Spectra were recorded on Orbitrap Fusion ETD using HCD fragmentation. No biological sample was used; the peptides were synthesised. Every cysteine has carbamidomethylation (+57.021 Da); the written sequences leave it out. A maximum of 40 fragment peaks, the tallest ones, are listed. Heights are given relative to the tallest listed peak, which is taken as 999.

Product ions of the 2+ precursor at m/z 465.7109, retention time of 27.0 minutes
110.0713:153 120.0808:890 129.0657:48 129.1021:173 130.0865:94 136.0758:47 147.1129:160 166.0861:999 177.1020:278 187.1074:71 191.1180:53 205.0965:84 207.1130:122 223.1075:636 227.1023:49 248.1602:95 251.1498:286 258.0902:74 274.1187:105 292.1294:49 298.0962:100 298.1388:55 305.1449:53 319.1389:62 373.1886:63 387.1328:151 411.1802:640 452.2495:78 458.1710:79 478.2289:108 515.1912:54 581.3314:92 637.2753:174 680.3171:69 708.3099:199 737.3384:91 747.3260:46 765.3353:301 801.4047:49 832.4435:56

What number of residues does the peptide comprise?
8 residues long.

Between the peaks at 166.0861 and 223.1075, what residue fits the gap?
The peaks are 57.0214 apart, matching glycine (G) with residue mass 57.0215.

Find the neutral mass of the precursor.
A neutral mass of 929.407 Da follows from (m/z − 1.00728) × 2.

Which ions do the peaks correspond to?
110.0713	imm H
120.0808	imm F
129.0657	internal AG
166.0861	y1
205.0965	y2-H2O
223.1075	y2
227.1023	internal PE
251.1498	b2
258.0902	internal CP
298.0962	internal HC
298.1388	internal PEA
319.1389	b5^2
387.1328	internal CPE
411.1802	b3
458.1710	internal CPEA
637.2753	b5
680.3171	a6
708.3099	b6
737.3384	a7
747.3260	b7-H2O
765.3353	b7

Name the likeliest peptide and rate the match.
LHCPEAGF
P(correct): 0.99

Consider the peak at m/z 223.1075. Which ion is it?
The signal at m/z 223.1075 is annotated y2: the last 2 residues (GF), charge 1+.

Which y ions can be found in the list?
y1 and y2.

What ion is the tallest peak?
You are looking at y1 at m/z 166.0861, which corresponds to the last residue (F), charge 1+.

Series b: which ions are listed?
b2, b3, b5, b6 and b7.